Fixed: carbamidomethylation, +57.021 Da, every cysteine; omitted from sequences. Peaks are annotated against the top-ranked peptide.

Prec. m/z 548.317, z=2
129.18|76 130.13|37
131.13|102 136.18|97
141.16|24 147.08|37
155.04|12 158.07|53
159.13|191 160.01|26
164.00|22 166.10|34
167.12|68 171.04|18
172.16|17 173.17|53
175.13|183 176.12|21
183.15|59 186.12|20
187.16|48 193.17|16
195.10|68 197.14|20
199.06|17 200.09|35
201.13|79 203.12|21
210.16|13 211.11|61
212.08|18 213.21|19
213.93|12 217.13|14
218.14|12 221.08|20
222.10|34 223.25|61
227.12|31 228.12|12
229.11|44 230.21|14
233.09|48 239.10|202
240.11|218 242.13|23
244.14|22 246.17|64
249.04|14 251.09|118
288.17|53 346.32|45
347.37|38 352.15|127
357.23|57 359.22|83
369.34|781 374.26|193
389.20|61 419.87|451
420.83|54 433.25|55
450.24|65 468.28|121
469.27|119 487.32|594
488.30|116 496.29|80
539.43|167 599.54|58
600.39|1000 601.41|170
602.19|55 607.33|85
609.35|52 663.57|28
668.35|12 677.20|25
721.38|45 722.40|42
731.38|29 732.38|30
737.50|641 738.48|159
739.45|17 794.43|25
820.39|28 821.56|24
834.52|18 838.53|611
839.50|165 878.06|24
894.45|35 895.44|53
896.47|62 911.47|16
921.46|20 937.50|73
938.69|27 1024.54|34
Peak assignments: 175.13 [y1]; 246.17 [y2]; 374.26 [y3]; 487.32 [y4]; 600.39 [y5]; 737.50 [y6]; 369.34 [y6++]; 838.53 [y7]; 419.87 [y7++]; 937.50 [y8]; 1024.54 [y9]; 159.13 [b2]; 359.22 [b4]; 496.29 [b5]; 609.35 [b6]; 229.11 [y2-NH3]; 357.23 [y3-NH3]; 141.16 [b2-H2O]; 240.11 [b3-H2O]; 131.13 [a2]; 468.28 [a5]; 539.43 [prec-H2O++]; 488.30 [y4 isotope]; 601.41 [y5 isotope]; 738.48 [y6 isotope]; 839.50 [y7 isotope]; 938.69 [y8 isotope]
Call: ASVTHLIQAR
Match confidence: firm, 99%
Formula: C47H82N16O14
Theoretical neutral mass: 1094.6196 Da
Order not fixed by the main ion series: none

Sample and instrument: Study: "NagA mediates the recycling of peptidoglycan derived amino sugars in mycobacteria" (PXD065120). The sample analysed here came from Mycolicibacterium smegmatis. Experimental condition: material: whole cells; medium: Middlebrook 7H9; time: mid-exponential phase (OD600 0.8); genotype: nagA deletion mutant. Digestion enzyme: trypsin. Acquired on Orbitrap Fusion. The fragment scans are low resolution (about ±0.5 m/z).